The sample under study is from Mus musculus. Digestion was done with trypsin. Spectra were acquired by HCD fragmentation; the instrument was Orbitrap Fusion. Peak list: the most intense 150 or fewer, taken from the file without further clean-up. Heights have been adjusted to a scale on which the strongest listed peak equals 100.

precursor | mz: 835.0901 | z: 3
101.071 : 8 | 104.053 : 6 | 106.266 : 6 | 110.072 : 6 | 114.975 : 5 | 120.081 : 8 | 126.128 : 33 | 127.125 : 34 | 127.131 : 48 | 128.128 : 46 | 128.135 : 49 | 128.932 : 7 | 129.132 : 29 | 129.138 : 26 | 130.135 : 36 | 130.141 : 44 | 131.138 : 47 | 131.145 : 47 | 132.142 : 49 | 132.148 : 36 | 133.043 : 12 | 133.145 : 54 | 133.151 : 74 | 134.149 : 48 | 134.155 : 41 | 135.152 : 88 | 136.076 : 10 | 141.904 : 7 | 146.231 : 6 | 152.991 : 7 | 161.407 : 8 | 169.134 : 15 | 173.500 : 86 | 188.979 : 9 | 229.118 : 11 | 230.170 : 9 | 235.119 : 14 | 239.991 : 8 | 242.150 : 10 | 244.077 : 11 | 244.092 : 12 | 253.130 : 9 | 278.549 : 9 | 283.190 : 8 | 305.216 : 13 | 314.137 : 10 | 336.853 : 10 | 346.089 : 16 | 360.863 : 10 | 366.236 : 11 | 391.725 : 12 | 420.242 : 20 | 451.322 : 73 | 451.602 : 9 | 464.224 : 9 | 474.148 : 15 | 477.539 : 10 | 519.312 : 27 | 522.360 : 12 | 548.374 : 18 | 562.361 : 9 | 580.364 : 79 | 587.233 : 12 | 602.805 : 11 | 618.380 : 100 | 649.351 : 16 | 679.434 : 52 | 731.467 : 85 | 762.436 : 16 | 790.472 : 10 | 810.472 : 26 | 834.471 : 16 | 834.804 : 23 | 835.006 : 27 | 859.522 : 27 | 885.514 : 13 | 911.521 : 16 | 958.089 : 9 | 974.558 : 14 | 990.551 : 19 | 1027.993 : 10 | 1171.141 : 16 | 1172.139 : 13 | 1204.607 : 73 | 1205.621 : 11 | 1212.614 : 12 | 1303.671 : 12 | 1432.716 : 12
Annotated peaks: 451.32 = y1; 580.36 = y2; 679.43 = y3; 810.47 = y4; 911.52 = y5; 420.24 = b1; 519.31 = b2; 618.38 = b3; 731.47 = b4; 859.52 = b5; 974.56 = b6; 1204.61 = b8; 1303.67 = b9; 1432.72 = b10; 229.12 = internal VE; 242.15 = internal IQ; 244.09 = internal QD; 346.09 = internal DDD; 474.15 = internal QDDD; 101.07 = immonium Q; 104.05 = immonium M; 133.04 = immonium C(cam); 305.22 = whole tag; 126.13 = tag reporter; 127.13 = tag reporter; 127.13 = tag reporter; 128.13 = tag reporter; 128.14 = tag reporter; 129.13 = tag reporter; 129.14 = tag reporter; 130.14 = tag reporter; 130.14 = tag reporter; 131.14 = tag reporter; 131.15 = tag reporter; 132.14 = tag reporter; 132.15 = tag reporter; 133.15 = tag reporter; 133.15 = tag reporter; 134.15 = tag reporter; 134.16 = tag reporter; 135.15 = tag reporter
Best hit: (tmtpro)-DVVIQDDDVEC(cam)TMVEK(tmtpro)
Reliability: 99%
PTMs: a TMTpro tag on the N-terminus, carbamidomethylation on C11 and a TMTpro tag on K16; Elemental formula: C93[13C]14H177N21[15N]4O38S2; Monoisotopic mass: 2502.2479 Da; Bonds covered: 14 of 15; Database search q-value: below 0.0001; Observed mass: 2502.248 Da